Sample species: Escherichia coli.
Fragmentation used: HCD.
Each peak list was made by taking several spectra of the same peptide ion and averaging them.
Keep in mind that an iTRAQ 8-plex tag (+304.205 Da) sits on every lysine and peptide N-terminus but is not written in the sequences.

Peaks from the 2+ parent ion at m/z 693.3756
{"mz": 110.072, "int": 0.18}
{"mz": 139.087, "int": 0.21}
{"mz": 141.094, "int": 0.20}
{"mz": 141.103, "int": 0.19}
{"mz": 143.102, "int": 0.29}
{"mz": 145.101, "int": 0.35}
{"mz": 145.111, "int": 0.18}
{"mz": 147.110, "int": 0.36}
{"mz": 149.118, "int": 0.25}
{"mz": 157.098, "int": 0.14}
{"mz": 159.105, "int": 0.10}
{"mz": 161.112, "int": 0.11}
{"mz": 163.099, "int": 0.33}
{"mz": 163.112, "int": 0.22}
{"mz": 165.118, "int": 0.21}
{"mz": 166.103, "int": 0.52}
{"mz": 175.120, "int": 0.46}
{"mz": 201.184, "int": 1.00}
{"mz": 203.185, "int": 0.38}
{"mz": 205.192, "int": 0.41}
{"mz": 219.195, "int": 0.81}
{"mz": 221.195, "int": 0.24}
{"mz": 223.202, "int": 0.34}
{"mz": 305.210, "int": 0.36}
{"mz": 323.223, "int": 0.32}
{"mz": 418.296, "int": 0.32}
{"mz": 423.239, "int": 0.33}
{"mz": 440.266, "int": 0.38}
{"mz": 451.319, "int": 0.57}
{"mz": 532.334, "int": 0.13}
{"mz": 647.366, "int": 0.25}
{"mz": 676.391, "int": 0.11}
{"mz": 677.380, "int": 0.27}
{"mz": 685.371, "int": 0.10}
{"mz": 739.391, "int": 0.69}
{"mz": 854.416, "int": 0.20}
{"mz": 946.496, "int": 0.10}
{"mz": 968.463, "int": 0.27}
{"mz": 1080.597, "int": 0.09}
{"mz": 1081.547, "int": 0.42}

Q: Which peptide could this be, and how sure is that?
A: LNN[Deamidated]GQNPPAR, 0.99

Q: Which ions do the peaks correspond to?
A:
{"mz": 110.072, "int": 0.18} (unassigned)
{"mz": 139.087, "int": 0.21} (unassigned)
{"mz": 141.094, "int": 0.20} (unassigned)
{"mz": 141.103, "int": 0.19} (unassigned)
{"mz": 143.102, "int": 0.29} (unassigned)
{"mz": 145.101, "int": 0.35} (unassigned)
{"mz": 145.111, "int": 0.18} (unassigned)
{"mz": 147.110, "int": 0.36} (unassigned)
{"mz": 149.118, "int": 0.25} (unassigned)
{"mz": 157.098, "int": 0.14} (unassigned)
{"mz": 159.105, "int": 0.10} (unassigned)
{"mz": 161.112, "int": 0.11} (unassigned)
{"mz": 163.099, "int": 0.33} (unassigned)
{"mz": 163.112, "int": 0.22} (unassigned)
{"mz": 165.118, "int": 0.21} (unassigned)
{"mz": 166.103, "int": 0.52} (unassigned)
{"mz": 175.120, "int": 0.46} (y1)
{"mz": 201.184, "int": 1.00} (unassigned)
{"mz": 203.185, "int": 0.38} (unassigned)
{"mz": 205.192, "int": 0.41} (unassigned)
{"mz": 219.195, "int": 0.81} (unassigned)
{"mz": 221.195, "int": 0.24} (unassigned)
{"mz": 223.202, "int": 0.34} (unassigned)
{"mz": 305.210, "int": 0.36} (intact tag)
{"mz": 323.223, "int": 0.32} (unassigned)
{"mz": 418.296, "int": 0.32} (b1)
{"mz": 423.239, "int": 0.33} (y4-17)
{"mz": 440.266, "int": 0.38} (y4)
{"mz": 451.319, "int": 0.57} (unassigned)
{"mz": 532.334, "int": 0.13} (b2)
{"mz": 647.366, "int": 0.25} (b3)
{"mz": 676.391, "int": 0.11} (unassigned)
{"mz": 677.380, "int": 0.27} (unassigned)
{"mz": 685.371, "int": 0.10} (unassigned)
{"mz": 739.391, "int": 0.69} (y7)
{"mz": 854.416, "int": 0.20} (y8)
{"mz": 946.496, "int": 0.10} (b6)
{"mz": 968.463, "int": 0.27} (y9)
{"mz": 1080.597, "int": 0.09} (unassigned)
{"mz": 1081.547, "int": 0.42} (unassigned)

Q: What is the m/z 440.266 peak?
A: m/z 440.266 is labelled y4, which refers to the last 4 residues (PPAR), charge 1+.

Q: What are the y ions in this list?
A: y1, y4, y7, y8 and y9.